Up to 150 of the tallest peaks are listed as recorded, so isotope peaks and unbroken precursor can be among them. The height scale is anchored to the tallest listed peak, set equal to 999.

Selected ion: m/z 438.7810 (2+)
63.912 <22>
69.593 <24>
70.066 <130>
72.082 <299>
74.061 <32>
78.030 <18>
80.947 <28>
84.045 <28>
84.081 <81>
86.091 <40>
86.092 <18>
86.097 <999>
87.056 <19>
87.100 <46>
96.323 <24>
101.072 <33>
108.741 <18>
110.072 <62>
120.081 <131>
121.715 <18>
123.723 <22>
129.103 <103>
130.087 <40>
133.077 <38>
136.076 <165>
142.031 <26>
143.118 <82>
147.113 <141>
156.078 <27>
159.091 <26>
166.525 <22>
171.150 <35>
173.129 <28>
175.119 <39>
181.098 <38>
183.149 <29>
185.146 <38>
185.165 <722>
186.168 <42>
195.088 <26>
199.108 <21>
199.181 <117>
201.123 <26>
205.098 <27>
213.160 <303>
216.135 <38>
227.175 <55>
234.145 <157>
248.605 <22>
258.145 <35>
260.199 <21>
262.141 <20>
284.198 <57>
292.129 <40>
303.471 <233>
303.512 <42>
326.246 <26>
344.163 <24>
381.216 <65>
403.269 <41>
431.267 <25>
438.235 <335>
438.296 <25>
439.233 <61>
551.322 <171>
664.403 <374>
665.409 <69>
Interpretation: LVLIGFSK [probable, 95%]
Mods: none; Chemical formula: C43H73N9O10; Calculated mass: 875.5480 Da; Bond coverage: 5 of 7; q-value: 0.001; Neutral mass: 875.547 Da; Order not fixed by the main ion series: L1-V2, I4-G5
What each peak is:
- 147.113: y1
- 234.145: y2
- 381.216: y3
- 551.322: y5
- 664.403: y6
- 213.160: b2
- 326.246: b3
- 129.103: y1-H2O
- 130.087: y1-NH3
- 216.135: y2-H2O
- 185.165: a2
- 199.181: internal LI-CO
- 205.098: internal GF
- 227.175: internal LI
- 284.198: internal LIG
- 292.129: internal GFS
- 431.267: internal LIGF
- 72.082: imm V
- 84.081: imm K-NH3
- 86.097: imm L/I
- 120.081: imm F
- 87.100: imm L/I isotope
- 186.168: a2 isotope
- 665.409: y6 isotope

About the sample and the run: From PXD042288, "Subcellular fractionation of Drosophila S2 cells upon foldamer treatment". Source organism: Drosophila melanogaster. Cells were separated with a subcellular protein fractionation kit with an adapted MNase step, then digested by iST with SP3. Peptides were run on nanoLC C18 with a 50-min gradient and DDA on a Q Exactive HF or Orbitrap Exploris 480. Sample conditions: material: cultured cells; medium: Schneider's Drosophila medium; time: 48 h. Protein cleavage by trypsin. Peptides were fragmented with HCD and the spectra were recorded on Q Exactive HF.